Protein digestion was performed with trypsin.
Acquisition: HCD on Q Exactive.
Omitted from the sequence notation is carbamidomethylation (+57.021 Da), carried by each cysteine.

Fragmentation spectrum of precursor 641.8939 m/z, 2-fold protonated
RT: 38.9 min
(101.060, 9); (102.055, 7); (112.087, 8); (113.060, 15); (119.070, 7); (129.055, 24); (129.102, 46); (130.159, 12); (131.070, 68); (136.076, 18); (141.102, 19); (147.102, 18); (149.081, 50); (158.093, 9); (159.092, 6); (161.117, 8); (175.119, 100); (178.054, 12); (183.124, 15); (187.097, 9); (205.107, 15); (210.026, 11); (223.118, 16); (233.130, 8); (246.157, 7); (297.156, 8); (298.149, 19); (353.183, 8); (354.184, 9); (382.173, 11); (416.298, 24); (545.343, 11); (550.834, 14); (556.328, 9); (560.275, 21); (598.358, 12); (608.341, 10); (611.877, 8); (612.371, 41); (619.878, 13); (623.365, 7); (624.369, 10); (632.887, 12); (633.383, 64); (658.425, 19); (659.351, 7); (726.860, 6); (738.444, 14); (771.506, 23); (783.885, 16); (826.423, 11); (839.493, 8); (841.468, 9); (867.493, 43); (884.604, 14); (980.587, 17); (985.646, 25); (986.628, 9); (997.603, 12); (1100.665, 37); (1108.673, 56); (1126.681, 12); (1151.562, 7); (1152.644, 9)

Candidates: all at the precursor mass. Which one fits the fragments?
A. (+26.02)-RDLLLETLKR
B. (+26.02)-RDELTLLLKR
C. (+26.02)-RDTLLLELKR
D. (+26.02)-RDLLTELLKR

Select C ((+26.02)-RDTLLLELKR). The b and y ions that match come to 10 for A, 10 for B, 15 for C and 11 for D.

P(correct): 85%
Fragment ions: 102.06: imm E | 112.09: imm R-NH3 | 158.09: y1-NH3+ | 175.12: y1+ | 183.12: b1+ | 298.15: b2+ | 382.17: b3-NH3+ | 416.30: y3+ | 545.34: y4+ | 550.83: y9++ | 608.34: b5-NH3+ | 632.89: parent-H2O++ | 633.38: parent-NH3++ | 658.43: y5+ | 738.44: b6+ | 771.51: y6+ | 839.49: a7+ | 867.49: b7+ | 884.60: y7+ | 980.59: b8+ | 985.65: y8+ | 1100.67: y9+ | 1108.67: b9+